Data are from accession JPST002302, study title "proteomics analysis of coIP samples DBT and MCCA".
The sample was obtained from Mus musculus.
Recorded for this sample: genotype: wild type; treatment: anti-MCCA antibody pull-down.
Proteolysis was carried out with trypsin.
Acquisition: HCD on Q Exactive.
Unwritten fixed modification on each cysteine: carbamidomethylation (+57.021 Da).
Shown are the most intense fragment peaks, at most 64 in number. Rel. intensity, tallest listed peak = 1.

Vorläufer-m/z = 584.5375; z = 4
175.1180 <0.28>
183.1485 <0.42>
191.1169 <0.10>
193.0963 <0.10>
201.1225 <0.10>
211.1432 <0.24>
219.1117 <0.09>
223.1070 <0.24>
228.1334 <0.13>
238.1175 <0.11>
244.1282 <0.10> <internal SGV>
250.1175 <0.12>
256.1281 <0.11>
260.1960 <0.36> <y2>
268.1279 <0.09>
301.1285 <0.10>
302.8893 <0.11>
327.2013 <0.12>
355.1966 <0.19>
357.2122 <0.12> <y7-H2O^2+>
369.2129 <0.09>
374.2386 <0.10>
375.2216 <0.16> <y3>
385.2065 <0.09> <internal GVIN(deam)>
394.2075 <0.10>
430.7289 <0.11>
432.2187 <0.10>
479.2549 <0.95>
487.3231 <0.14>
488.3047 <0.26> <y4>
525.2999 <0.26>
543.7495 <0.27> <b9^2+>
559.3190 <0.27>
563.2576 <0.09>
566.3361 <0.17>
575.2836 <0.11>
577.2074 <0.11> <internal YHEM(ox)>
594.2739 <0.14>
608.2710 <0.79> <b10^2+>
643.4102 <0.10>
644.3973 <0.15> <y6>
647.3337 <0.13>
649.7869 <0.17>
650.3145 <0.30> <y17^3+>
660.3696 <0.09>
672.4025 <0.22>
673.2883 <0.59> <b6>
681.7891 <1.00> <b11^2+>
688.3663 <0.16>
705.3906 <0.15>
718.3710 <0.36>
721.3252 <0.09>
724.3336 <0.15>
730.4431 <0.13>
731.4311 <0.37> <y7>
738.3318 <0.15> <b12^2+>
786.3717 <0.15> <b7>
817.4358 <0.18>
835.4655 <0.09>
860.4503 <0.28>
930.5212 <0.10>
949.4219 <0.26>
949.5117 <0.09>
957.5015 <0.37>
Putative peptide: TREGNDLYHEM(ox)IESGVIN(deam)LK
Confidence: favoured
Not ruled out: TREGNDLYHEM(ox)IESGVINLK at M+1 (outside chance)
Deamidation and a 13C precursor both add about 1 Da.
From protein: ATP synthase F(1) complex catalytic subunit beta, mitochondrial (Atp5f1b, P56480); Precursor neutral mass: 2334.121 Da